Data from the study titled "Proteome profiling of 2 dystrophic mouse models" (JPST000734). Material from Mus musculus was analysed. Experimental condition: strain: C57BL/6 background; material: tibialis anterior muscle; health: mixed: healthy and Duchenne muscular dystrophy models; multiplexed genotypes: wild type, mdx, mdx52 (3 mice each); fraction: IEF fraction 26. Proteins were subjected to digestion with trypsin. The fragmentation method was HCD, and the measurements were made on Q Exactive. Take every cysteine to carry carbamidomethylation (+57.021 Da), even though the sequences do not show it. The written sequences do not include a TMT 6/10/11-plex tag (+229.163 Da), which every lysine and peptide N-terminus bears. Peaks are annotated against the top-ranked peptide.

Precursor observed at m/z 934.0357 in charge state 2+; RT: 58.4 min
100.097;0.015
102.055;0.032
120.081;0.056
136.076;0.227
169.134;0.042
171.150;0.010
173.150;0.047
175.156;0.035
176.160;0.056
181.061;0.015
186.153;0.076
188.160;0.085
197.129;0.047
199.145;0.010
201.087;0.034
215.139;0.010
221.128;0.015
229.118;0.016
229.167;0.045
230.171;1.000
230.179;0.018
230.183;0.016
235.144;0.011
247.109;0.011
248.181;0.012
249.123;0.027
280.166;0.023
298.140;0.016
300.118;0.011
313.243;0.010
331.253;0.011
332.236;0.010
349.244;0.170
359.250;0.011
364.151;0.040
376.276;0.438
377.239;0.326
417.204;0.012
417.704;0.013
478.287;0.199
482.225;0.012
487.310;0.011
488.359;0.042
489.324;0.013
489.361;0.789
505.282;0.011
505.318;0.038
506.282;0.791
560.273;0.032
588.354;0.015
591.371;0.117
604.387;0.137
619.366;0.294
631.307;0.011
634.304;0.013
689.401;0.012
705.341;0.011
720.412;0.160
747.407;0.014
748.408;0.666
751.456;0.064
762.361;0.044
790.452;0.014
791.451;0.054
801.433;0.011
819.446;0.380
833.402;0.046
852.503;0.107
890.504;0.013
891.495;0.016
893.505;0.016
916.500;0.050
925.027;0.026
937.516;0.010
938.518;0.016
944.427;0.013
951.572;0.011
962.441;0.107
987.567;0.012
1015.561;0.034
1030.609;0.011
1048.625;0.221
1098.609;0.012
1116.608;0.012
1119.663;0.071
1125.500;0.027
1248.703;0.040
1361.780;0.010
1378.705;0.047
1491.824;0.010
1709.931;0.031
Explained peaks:
  102.055 immonium E
  120.081 immonium F
  169.134 internal PV-CO
  197.129 internal PV
  201.087 internal EA
  221.128 internal TF-CO
  229.118 internal DL
  230.171 intact tag
  249.123 internal TF
  298.140 internal EAP
  349.244 a1
  359.250 y1-NH3
  364.151 internal TFD
  376.276 y1
  377.239 b1
  478.287 a2
  489.361 y2
  506.282 b2
  560.273 internal PVTFD
  591.371 a3
  604.387 y3
  619.366 b3
  720.412 a4
  748.408 b4
  751.456 y4
  791.451 a5
  801.433 b5-H2O
  819.446 b5
  852.503 y5
  916.500 b6
  925.027 p-H2O(2+)
  951.572 y6
  987.567 a7
  1015.561 b7
  1030.609 y7-H2O
  1048.625 y7
  1098.609 b8-H2O
  1116.608 b8
  1119.663 y8
  1248.703 y9
  1361.780 y10
  1378.705 b10
First choice: FELEAPVTFDLK - near certain, 99%
PTMs: only the fixed ones; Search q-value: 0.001; Protein: Isoform 3 of Titin (Ttn, A2ASS6-3); Protein positions: 4512-4523; Measured neutral mass: 1866.057 Da; Residues the ladder does not order: none